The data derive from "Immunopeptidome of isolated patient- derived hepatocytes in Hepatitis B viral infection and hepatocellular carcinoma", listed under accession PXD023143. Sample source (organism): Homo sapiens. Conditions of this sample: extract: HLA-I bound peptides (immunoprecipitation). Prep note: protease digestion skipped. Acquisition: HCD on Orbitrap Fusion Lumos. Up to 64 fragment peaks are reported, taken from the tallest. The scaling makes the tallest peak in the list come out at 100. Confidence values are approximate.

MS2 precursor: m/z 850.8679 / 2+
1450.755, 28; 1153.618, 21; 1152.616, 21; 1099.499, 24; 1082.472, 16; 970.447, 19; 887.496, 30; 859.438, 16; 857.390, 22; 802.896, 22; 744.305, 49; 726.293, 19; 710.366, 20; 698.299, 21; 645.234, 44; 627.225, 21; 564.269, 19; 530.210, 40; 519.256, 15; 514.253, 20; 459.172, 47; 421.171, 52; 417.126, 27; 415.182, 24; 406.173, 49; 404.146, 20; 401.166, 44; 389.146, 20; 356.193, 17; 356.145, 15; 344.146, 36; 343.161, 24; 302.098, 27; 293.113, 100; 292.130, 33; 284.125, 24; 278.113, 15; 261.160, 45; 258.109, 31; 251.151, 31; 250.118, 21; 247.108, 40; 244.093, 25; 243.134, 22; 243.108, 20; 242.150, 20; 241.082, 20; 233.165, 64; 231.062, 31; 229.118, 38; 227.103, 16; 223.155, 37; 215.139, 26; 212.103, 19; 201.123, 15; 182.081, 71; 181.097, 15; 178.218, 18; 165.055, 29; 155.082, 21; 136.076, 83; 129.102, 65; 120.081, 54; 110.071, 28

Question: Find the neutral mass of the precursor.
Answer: It is 1699.721 Da, since (m/z − 1.00728) × 2 gives that value.

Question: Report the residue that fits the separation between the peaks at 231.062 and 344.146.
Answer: The difference is 113.084, which corresponds to leucine or isoleucine (L/I), residue mass 113.084.

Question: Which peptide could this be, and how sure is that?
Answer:
#1 DDIDADVLQNYQEY, 99%

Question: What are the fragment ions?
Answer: 136.076 is imm(Y), 182.081 is y_1, 231.062 is b_2, 293.113 is y_2-18, 302.098 is internal DAD, 344.146 is b_3, 356.193 is internal LQN, 401.166 is internal DADV, 406.173 is internal QNY, 415.182 is internal DIDA, 421.171 is y_3-18, 459.172 is b_4, 519.256 is internal LQNY, 530.210 is b_5, 627.225 is b_6-18, 645.234 is b_6, 726.293 is b_7-18, 744.305 is b_7, 857.390 is b_8, 1082.472 is b_10-17, 1099.499 is b_10

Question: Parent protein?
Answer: ATP synthase F(1) complex subunit gamma, mitochondrial (ATP5F1C, P36542), residues 219 to 232.

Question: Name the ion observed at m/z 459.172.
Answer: Identity of m/z 459.172: b_4 - the first 4 residues (DDID), charge 1+.

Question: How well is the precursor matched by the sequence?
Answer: We calculate m/z 850.8679, so the error is 0.0 ppm.